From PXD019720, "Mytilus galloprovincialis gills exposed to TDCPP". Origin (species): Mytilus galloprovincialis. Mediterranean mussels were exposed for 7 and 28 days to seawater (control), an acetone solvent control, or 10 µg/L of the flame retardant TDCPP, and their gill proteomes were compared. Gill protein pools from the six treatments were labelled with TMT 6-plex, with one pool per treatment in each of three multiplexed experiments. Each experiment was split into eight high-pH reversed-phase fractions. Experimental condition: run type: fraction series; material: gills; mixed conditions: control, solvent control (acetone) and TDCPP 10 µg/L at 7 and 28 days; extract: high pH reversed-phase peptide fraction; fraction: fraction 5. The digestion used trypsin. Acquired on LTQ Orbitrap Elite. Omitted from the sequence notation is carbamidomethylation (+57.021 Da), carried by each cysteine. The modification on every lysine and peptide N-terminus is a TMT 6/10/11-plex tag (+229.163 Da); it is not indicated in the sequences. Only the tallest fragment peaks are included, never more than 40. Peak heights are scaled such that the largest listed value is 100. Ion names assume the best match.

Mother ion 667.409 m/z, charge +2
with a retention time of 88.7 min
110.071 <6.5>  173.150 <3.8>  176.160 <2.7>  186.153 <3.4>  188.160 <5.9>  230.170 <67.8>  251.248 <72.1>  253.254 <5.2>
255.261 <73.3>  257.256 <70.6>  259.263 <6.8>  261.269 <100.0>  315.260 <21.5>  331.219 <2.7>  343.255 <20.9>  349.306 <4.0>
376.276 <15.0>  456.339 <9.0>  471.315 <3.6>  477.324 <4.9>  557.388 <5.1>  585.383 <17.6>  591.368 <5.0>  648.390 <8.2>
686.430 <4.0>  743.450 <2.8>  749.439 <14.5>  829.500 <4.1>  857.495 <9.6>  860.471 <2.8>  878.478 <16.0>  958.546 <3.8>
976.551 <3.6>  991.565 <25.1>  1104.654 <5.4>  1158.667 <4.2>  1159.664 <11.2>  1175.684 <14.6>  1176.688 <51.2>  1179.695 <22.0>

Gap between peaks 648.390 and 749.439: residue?
The gap amounts to 101.049; the matching residue is threonine (T) at residue mass 101.048.

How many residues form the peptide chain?
It contains 8 residues.

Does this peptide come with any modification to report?
Modifications to report: none.

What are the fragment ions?
  376.276 y1 +K
  477.324 y2 +T
  591.368 y3 +N
  648.390 y4 +G
  749.439 y5 +T
  878.478 y6 +E
  991.565 y7 +L
  343.255 b1 +I
  456.339 b2 +L
  585.383 b3 +E
  686.430 b4 +T
  743.450 b5 +G
  857.495 b6 +N
  958.546 b7 +T
  860.471 y6-H2O
  315.260 a1
  557.388 a3
  829.500 a6
  230.170 cleaved tag

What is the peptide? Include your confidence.
ILETGNTK
Reliability: very high